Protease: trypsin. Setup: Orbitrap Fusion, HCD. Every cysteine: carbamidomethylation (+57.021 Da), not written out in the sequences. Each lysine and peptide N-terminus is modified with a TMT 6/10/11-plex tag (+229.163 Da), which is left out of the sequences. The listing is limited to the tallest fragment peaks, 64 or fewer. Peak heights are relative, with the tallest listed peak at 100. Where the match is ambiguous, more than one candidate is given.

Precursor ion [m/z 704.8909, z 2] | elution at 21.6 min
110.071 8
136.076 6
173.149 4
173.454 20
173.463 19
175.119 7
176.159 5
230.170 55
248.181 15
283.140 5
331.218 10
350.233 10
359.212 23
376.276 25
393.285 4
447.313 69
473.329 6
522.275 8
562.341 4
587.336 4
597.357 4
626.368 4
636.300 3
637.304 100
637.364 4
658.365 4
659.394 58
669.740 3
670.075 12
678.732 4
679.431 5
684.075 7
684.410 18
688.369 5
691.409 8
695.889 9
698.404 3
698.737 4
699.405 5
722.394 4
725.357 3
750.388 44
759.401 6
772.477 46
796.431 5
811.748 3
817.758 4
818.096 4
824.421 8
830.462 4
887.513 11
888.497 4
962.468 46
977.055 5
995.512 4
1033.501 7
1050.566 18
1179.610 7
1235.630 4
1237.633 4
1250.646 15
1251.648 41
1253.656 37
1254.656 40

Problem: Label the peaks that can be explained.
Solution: {"136.08": "immonium Y", "230.17": "cleaved tag", "331.22": "a1", "359.21": "b1", "376.28": "y1", "447.31": "y2", "522.28": "b2", "562.34": "y3", "637.30": "b3", "659.39": "y4", "695.89": "parent-H2O(2+)", "722.39": "a4", "750.39": "b4", "772.48": "y5", "962.47": "b6", "1033.50": "b7", "1050.57": "y7"}

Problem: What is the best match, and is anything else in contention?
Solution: EYDLPDAK
P(correct): 0.99

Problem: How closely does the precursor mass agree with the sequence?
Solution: The theoretical m/z is 704.8898, which gives an error of +1.5 ppm.

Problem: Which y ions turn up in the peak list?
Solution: y1, y2, y3, y4, y5 and y7.

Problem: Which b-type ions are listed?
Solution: b1, b2, b3, b4, b6 and b7.